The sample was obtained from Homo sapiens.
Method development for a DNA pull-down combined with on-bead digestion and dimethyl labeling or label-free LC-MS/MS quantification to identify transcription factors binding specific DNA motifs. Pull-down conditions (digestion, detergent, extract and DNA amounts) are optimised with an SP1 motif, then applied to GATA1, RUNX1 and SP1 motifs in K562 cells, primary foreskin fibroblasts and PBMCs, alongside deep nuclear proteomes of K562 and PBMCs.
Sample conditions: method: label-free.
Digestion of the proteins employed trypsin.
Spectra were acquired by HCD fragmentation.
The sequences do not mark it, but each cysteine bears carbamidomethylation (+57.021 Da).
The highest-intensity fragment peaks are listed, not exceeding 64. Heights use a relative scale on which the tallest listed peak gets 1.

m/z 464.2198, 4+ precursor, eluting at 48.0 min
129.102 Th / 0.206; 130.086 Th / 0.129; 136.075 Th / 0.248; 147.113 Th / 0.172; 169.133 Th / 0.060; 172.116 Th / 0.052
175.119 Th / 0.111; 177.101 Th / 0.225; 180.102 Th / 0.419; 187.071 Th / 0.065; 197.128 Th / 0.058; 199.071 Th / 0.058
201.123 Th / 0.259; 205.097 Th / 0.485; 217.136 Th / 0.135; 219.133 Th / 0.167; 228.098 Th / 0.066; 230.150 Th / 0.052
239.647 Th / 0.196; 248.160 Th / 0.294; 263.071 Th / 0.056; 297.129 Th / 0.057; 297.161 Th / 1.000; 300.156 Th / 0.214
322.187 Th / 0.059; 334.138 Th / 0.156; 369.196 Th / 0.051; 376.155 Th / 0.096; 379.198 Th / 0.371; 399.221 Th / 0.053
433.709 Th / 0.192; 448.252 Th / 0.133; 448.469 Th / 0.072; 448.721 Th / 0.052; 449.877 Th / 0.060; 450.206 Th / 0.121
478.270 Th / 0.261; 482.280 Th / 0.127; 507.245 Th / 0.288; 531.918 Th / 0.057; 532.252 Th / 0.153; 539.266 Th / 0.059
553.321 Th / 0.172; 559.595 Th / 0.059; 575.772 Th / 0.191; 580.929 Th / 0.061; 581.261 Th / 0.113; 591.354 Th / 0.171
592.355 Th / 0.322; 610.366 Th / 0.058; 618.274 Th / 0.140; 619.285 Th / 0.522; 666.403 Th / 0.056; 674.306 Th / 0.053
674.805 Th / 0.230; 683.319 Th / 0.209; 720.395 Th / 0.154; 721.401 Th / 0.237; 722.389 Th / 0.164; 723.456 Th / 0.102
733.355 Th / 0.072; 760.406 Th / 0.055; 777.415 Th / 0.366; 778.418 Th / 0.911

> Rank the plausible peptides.
LM(+15.99)DLQSHFGTDDRFR - 99%

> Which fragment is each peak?
175.12 [y1], 197.13 [b2-CH4SO], 239.65 [y3++], 297.16 [y4++], 322.19 [y2], 376.16 [b3], 433.71 [y7++], 507.25 [y8++], 531.92 [y13+++], 575.77 [y9++], 580.93 [y14+++], 581.26 [y14+++ isotope], 619.29 [y10++], 674.31 [y11-H2O++], 674.81 [y11-NH3++], 683.32 [y11++]

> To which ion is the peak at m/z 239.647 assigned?
Ion: y3++. m/z: 239.647. Corresponds to the last 3 residues (RFR), charge 2+.